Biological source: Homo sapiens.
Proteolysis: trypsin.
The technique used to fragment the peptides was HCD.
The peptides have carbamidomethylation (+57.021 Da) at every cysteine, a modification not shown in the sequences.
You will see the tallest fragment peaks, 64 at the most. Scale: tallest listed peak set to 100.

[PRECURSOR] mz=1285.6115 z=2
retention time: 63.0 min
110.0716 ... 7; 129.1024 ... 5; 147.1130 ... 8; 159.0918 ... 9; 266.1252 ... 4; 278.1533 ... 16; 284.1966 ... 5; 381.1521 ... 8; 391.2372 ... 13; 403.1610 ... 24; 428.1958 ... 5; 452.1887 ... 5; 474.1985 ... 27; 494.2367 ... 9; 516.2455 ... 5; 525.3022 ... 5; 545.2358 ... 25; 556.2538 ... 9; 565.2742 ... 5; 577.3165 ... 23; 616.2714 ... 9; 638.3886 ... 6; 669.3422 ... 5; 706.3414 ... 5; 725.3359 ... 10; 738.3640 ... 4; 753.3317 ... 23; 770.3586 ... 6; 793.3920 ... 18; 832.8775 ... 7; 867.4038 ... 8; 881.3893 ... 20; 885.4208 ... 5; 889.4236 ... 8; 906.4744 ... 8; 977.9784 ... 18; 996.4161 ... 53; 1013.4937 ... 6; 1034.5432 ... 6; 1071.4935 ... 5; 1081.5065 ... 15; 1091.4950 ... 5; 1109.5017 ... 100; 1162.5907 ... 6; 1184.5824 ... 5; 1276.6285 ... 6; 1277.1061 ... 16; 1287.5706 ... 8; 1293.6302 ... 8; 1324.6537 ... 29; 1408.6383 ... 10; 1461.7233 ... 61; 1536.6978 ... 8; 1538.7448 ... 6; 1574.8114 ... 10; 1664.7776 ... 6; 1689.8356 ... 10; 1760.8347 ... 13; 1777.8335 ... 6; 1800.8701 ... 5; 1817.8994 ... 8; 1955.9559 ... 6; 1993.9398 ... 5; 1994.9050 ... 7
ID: [Gln->pyro-Glu]-QYQAAAHQDIPAMQQLSEWLMK (prob. 99%)
Molecular formula: C114H172N30O34S2; Calculated monoisotopic mass: 2569.2094 Da; Mass error: -0.4 ppm; Explained intensity: 82%; Taxon: Homo sapiens; Order not fixed by the main ion series: Q1-Q3, P11-A12, S17-E18
Peak labels: 110.0716: imm H; 129.1024: y(1)-H2O; 147.1130: y(1); 159.0918: imm W; 266.1252: internal-HQ; 278.1533: y(2); 381.1521: internal-HQD; 391.2372: y(3); 403.1610: b(3); 428.1958: internal-PAMQ; 452.1887: internal-AHQD; 474.1985: b(4); 494.2367: internal-HQDI; 516.2455: internal-LSEW; 545.2358: b(5); 556.2538: internal-PAMQQ; 577.3165: y(4); 616.2714: b(6); 669.3422: internal-PAMQQL; 725.3359: a(7); 753.3317: b(7); 793.3920: y(6); 832.8775: b(15)²⁺; 881.3893: b(8); 889.4236: b(16)²⁺; 906.4744: y(7); 977.9784: y(16)²⁺; 996.4161: b(9); 1013.4937: y(17)²⁺; 1034.5432: y(8); 1081.5065: a(10); 1091.4950: b(10)-H2O; 1109.5017: b(10); 1162.5907: y(9); 1277.1061: p-NH3²⁺; 1293.6302: y(10); 1408.6383: b(13); 1461.7233: y(12); 1536.6978: b(14); 1574.8114: y(13); 1689.8356: y(14); 1777.8335: b(16); 1800.8701: y(15)-NH3; 1817.8994: y(15)